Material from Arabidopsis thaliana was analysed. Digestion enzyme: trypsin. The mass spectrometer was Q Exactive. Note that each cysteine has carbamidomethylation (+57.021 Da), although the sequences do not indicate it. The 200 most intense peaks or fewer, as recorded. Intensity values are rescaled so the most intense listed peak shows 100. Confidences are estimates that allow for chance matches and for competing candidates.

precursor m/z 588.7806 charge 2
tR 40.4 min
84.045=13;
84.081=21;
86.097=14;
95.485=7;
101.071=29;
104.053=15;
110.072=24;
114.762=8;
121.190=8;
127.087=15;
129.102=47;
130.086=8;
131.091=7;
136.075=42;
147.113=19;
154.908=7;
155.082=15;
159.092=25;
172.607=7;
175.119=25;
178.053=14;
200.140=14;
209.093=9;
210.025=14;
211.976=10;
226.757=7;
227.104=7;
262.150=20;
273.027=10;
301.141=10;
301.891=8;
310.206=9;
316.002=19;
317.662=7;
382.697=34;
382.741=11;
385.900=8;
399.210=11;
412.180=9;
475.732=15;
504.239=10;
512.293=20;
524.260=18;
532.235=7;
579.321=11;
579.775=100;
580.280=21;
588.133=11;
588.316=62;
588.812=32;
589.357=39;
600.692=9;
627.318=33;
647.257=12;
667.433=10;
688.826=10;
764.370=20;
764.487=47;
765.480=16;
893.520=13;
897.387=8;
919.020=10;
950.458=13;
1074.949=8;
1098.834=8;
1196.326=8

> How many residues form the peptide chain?
It contains 9 residues.

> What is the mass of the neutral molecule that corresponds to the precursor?
The m/z less the proton mass (1.00728), all multiplied by 2, is 1175.547 Da.

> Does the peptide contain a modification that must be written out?
Negative.

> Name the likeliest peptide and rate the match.
EPWHDIHSR
Estimated probability: 0.99
Close rivals: nothing close

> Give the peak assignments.
prec-H2O 2+ (579.775) | y6 2+ (382.697) | y5 (627.318) | y1 (175.119) | W immonium (159.092) | H immonium (110.072) | prec-H2O 2+ iso1 (580.280) | y2 (262.150) | y4 (512.293) | y8 2+ (524.260) | y7 2+ (475.732) | L/I immonium (86.097) | E-H2O immonium (84.045) | y7 (950.458) | b5-H2O (647.257) | y3 (399.210) | b2-H2O (209.093) | b4-H2O (532.235) | b2 (227.104)